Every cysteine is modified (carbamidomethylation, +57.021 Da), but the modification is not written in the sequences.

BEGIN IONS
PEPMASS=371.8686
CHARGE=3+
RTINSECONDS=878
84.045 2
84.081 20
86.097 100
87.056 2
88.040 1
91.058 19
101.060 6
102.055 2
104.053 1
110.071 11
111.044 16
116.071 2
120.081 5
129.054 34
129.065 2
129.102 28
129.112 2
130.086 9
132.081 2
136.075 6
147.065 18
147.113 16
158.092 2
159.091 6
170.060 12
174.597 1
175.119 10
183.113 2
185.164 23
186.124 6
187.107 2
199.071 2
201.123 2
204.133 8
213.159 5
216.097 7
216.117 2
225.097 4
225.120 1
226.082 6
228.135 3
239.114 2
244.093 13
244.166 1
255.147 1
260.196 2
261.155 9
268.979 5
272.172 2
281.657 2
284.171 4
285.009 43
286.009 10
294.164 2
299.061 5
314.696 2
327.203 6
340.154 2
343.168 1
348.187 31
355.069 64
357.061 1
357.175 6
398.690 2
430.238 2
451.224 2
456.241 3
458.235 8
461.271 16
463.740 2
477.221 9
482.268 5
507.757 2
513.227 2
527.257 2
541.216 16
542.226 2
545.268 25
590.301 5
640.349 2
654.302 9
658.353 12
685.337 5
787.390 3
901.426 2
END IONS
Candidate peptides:
- VINEISSSHK, confident
Mods: none
Theoretical neutral mass: 1112.5826 Da
Precursor error: +1.2 ppm
Matched intensity: 39%
Backbone bonds with an ion: 8 of 9
Source protein: Xaa-Pro aminopeptidase ApepP (100115136, A0A7M7G1Z4)
Position in protein: 270-279
Peaks accounted for: 84.045 (immonium E-H2O), 84.081 (immonium K-NH3), 86.097 (immonium L/I), 87.056 (immonium N), 102.055 (immonium E), 110.071 (immonium H), 129.102 (y1-H2O), 130.086 (y1-NH3), 147.113 (y1), 185.164 (a2), 213.159 (b2), 284.171 (y2), 327.203 (b3), 357.175 (int. INE), 451.224 (y8²⁺), 456.241 (b4), 458.235 (y4), 507.757 (y9²⁺), 527.257 (y5-H2O), 545.268 (y5), 640.349 (y6-H2O), 658.353 (y6), 787.390 (y7), 901.426 (y8)

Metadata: The sample comes from Nasonia vitripennis. The proteins had been digested by trypsin. Tandem mass spectra were obtained on Q Exactive HF.